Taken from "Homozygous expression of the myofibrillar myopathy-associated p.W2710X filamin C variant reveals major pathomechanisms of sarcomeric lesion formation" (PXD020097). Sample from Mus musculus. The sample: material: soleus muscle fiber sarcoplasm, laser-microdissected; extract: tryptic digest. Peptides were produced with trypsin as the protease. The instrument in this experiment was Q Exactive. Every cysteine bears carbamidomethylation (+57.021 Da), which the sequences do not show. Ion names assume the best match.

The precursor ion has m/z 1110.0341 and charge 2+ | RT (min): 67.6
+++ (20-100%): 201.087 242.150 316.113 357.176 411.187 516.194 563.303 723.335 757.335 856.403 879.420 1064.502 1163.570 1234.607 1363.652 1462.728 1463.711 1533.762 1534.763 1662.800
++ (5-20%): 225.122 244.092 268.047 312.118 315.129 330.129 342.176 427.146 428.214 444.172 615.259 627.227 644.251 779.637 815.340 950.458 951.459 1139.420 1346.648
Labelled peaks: 563.303 = y5; 723.335 = y6; 879.420 = y7; 950.458 = y8; 1064.502 = y9; 1163.570 = y10; 1234.607 = y11; 1363.652 = y12; 1462.728 = y13; 1533.762 = y14; 1662.800 = y15; 242.150 = b2; 357.176 = b3; 428.214 = b4; 757.335 = b7; 856.403 = b8; 225.122 = b2-NH3; 411.187 = b4-NH3; 201.087 = AE internal; 244.092 = QD internal; 312.118 = AEE-H2O internal; 315.129 = QDA internal; 316.113 = DAE internal; 330.129 = AEE internal; 342.176 = NAK[Formyl] internal; 444.172 = QDAE internal; 1534.763 = y14 isotope
Peptide: LQDAEEAVEAVNAK[Formyl]CSSLEK
How sure: highly likely, 90%
Bond coverage: 14 of 19 | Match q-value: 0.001